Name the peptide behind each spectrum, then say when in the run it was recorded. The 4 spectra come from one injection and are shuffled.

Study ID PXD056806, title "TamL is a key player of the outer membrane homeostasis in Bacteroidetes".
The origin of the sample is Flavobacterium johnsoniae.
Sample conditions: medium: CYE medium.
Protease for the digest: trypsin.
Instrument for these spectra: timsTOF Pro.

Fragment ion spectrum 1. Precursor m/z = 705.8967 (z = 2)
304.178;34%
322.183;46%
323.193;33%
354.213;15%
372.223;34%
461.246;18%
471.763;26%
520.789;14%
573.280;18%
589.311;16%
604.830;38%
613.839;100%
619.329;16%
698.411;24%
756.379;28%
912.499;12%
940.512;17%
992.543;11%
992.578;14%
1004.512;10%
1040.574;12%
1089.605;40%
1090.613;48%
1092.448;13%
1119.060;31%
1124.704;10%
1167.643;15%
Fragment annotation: 304.18 b3-H2O, 322.18 b3, 354.21 y3-H2O, 372.22 y3, 613.84 y10²⁺, 698.41 y6, 912.50 a8, 940.51 b8, 992.54 y8, 1089.61 y9, 1090.61 y9 iso1, 1167.64 b10
Possible peptides:
1) ALHPFFNIVQPK	99%
Retention time: 66.6 min

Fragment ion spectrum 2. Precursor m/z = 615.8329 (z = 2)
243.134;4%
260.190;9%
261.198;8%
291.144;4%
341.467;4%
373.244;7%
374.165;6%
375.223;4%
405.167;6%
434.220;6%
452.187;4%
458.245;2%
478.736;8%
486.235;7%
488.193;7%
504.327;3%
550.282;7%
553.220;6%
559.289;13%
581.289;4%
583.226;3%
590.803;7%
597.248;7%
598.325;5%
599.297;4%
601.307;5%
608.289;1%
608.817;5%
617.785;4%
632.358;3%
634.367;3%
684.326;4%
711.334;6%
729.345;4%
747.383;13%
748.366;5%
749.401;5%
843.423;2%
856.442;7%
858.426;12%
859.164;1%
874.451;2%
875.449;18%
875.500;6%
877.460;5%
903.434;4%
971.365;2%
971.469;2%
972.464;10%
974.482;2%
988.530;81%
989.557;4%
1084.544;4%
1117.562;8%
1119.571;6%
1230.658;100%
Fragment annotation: 243.13 b2, 375.22 y3, 486.24 b8²⁺, 550.28 y9-H2O²⁺, 559.29 y9²⁺, 581.29 b5-H2O, 599.30 b5, 632.36 y5, 747.38 y6, 856.44 b7, 858.43 y7-NH3, 875.45 y7, 971.47 b8, 988.53 y8, 1084.54 b9, 1117.56 y9, 1230.66 precursor
Possible peptides:
1) IEIQDEKDIK	99%
Retention time: 22.9 min

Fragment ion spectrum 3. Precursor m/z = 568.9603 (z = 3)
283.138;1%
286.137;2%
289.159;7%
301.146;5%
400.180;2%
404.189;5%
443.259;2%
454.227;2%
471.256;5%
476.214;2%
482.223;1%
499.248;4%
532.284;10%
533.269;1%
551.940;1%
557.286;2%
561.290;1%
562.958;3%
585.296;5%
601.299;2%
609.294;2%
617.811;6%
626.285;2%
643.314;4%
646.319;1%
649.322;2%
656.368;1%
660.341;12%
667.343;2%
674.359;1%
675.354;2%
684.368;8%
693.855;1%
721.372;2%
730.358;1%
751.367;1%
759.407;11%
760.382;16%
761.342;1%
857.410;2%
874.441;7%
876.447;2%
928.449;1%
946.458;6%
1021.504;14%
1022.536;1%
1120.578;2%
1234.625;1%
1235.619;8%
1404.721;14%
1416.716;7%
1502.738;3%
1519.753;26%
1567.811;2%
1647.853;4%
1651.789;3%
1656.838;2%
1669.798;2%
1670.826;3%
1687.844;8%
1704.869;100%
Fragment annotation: 283.14 b3-H2O, 286.14 int(DGI), 289.16 y2, 301.15 b3, 400.18 int(DGIN), 404.19 y3, 443.26 a5, 454.23 b5-NH3, 471.26 b5, 476.21 int(NVFD), 532.28 y4, 562.96 precursor-H2O³⁺, 585.30 b6, 609.29 y10-NH3²⁺, 617.81 y10²⁺, 643.31 y5-NH3, 656.37 a7, 660.34 y5, 667.34 b7-NH3, 674.36 y11²⁺, 684.37 b7, 693.86 y12-H2O²⁺, 751.37 y13-H2O²⁺, 759.41 y6, 760.38 y13²⁺, 857.41 y7-NH3, 874.44 y7, 928.45 b9-H2O, 946.46 b9, 1021.50 y8, 1120.58 y9, 1234.63 y10, 1404.72 y12, 1416.72 b13, 1502.74 y13-NH3, 1519.75 y13, 1647.85 y14, 1704.87 precursor
Possible peptides:
1) GKDGINVFDVQKDNR	99%
Retention time: 37.1 min

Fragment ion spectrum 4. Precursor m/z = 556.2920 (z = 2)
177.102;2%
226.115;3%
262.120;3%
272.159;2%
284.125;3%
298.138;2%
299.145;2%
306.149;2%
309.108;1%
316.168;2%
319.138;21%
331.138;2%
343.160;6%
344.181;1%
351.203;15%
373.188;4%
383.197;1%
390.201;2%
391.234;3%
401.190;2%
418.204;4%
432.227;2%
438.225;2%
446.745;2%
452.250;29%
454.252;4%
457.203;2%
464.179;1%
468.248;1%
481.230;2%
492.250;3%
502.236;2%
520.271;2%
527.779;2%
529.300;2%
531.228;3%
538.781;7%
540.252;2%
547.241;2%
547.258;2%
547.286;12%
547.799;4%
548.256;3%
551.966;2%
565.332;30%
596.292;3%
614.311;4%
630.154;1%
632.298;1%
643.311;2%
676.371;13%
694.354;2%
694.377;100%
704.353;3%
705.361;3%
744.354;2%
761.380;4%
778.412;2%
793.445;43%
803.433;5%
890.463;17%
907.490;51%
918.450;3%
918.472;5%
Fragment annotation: 177.10 a2, 262.12 int(FN), 272.16 int(ITG), 319.14 b3, 343.16 int(NVE), 344.18 int(EIT), 351.20 y3, 418.20 b4, 452.25 y4, 454.25 y8²⁺, 527.78 y9²⁺, 547.26 b5, 547.29 precursor-H2O²⁺, 565.33 y5, 643.31 b6-NH3, 676.37 y6-H2O, 694.38 y6, 744.35 b7-NH3, 761.38 b7, 793.45 y7, 890.46 y8-NH3, 907.49 y8
Possible peptides:
1) GFNVEITGFK	99%
Retention time: 65.7 min